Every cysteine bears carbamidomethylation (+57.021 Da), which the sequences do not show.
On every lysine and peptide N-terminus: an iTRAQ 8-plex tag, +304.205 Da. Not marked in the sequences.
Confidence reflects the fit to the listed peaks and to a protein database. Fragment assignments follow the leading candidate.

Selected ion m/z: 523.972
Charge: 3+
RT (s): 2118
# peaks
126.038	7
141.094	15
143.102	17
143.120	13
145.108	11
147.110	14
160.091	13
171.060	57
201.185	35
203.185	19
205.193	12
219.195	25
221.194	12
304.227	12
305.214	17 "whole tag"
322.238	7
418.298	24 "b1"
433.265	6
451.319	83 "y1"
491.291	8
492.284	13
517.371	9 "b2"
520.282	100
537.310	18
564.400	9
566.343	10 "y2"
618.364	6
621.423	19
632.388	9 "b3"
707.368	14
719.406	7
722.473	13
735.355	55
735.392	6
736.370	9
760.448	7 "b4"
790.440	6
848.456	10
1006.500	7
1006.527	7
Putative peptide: LVDQMIDK
Match probability: 0.99
Alternative assignments: none
Monoisotopic mass: 1568.9057 Da
Backbone bonds with an ion: 6 of 7
Protein match: Protein diaphanous homolog 1 (Diaph1, O08808)
Protein's organism: Mus musculus
Precursor neutral mass: 1568.894 Da

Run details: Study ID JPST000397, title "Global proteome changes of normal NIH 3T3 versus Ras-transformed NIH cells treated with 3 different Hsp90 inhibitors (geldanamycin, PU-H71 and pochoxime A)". The origin of the sample is Mus musculus. Conditions of this sample: material: cultured fibroblast cells; time: 24 h treatment; medium: DMEM with 10% fetal bovine serum; mixed in run: normal NIH-3T3 and Ras-transformed NIH-3T3 cells treated with vehicle (DMSO), geldanamycin, PU-H71 or pochoxime A. The sample was digested using trypsin. The instrument was TripleTOF 5600.